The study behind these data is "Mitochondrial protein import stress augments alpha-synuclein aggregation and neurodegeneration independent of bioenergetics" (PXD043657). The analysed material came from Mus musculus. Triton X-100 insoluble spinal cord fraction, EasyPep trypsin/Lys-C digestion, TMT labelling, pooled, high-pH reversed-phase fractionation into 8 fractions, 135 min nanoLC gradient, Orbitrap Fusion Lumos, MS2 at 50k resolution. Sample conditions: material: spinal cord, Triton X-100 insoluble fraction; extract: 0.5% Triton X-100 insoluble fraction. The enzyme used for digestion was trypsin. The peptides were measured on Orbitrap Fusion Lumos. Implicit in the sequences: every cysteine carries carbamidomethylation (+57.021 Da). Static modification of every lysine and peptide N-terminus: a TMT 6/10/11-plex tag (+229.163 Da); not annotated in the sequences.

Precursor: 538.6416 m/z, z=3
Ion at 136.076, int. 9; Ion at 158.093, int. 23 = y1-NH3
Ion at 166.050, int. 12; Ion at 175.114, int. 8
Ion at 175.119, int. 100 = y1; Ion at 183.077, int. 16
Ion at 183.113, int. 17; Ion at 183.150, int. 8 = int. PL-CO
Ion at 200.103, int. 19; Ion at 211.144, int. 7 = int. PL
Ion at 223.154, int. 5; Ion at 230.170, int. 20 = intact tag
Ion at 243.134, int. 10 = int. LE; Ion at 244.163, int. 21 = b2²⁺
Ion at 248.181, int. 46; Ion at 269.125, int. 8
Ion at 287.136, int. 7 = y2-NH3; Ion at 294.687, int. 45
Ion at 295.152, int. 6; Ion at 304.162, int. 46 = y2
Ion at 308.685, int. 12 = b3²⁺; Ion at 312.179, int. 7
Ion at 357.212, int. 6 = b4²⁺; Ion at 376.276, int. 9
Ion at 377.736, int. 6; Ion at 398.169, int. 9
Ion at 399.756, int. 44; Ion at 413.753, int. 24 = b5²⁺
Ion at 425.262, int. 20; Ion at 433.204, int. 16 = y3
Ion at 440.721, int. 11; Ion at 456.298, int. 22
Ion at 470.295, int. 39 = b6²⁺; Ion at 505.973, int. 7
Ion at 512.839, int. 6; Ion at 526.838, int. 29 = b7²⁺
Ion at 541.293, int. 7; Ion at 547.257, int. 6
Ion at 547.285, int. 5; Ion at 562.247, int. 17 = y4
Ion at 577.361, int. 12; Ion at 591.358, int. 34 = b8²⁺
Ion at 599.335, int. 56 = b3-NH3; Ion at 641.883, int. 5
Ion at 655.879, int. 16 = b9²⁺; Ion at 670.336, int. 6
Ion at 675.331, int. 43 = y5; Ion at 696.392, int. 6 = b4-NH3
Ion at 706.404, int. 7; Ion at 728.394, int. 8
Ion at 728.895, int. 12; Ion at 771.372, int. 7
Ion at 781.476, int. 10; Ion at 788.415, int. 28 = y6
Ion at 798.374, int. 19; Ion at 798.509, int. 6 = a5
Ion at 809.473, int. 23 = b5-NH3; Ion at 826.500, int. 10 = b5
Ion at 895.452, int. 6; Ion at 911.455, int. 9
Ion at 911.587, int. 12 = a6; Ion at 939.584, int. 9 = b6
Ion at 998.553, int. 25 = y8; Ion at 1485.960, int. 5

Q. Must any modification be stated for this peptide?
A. No.

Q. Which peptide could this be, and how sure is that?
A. TREPLILEEER
Assignment confidence: 0.99

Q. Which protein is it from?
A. WD repeat-containing protein 3 (Wdr3, Q8BHB4), residues 704 to 714.

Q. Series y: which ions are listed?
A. y1, y2, y3, y4, y5, y6 and y8.